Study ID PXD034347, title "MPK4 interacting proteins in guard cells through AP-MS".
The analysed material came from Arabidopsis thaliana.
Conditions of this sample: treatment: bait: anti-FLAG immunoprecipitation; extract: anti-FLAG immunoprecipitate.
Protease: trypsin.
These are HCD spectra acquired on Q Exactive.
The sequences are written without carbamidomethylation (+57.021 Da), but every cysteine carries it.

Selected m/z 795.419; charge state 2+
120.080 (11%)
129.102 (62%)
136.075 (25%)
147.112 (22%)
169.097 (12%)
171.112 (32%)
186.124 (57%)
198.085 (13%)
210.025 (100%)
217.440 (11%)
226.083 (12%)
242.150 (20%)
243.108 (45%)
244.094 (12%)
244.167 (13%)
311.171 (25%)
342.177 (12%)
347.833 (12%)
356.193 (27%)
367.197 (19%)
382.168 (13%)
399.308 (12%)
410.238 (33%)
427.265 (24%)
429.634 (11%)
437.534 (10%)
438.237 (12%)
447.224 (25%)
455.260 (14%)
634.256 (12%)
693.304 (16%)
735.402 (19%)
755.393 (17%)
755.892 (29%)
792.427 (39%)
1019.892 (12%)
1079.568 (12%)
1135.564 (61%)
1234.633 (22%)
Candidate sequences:
1. LGANVGSAQGPTGLGKY | probable, 90%
PTMs: none; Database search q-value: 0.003; Protein match: Photosystem II CP43 reaction center protein (psbC, P56778); Residues: 324-340; Protein's organism: Arabidopsis thaliana; Residues the ladder does not order: L1-G2, G6-Q9, P11-L14, G15-Y17
Peak identities: 136.075 imm Y | 171.112 b(2) | 242.150 b(3) | 243.108 internal-GAN | 342.177 internal-GANV | 356.193 b(4) | 367.197 y(3) | 427.265 a(5) | 438.237 b(5)-NH3 | 455.260 b(5) | 735.402 y(7) | 792.427 y(8) | 1135.564 y(12) | 1234.633 y(13)